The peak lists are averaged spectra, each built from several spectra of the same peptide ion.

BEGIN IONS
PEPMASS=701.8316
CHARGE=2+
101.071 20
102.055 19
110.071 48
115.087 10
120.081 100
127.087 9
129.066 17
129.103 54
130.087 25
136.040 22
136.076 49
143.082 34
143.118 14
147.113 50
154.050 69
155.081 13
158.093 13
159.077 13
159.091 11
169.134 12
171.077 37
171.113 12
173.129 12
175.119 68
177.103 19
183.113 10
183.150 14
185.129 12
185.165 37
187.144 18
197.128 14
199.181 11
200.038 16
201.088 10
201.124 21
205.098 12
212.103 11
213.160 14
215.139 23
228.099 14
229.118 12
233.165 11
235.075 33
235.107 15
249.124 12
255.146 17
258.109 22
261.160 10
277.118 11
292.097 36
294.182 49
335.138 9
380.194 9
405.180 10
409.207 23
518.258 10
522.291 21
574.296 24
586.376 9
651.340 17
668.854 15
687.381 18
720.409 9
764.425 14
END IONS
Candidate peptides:
1. SM(ox)GAEFLELDFK | 99%
PTMs: oxidation on M2; Theoretical neutral mass: 1401.6486 Da; Explained intensity: 37%; From protein: NAD(P) transhydrogenase subunit alpha (pntA, P07001); Location: 206-217; Organism: Escherichia coli
Fragment ions: 120.08 immonium F | 129.10 y1-18 | 147.11 y1 | 294.18 y2 | 171.08 b2-64 | 292.10 b3 | 235.08 b2 | 130.09 y1-17 | 409.21 y3 | 258.11 int. GAE | 522.29 y4 | 102.06 immonium E | 651.34 y5 | 228.10 b3-64 | 764.43 y6 | 405.18 int. GAEF

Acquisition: Sample origin: Escherichia coli. Fragmentation method: HCD.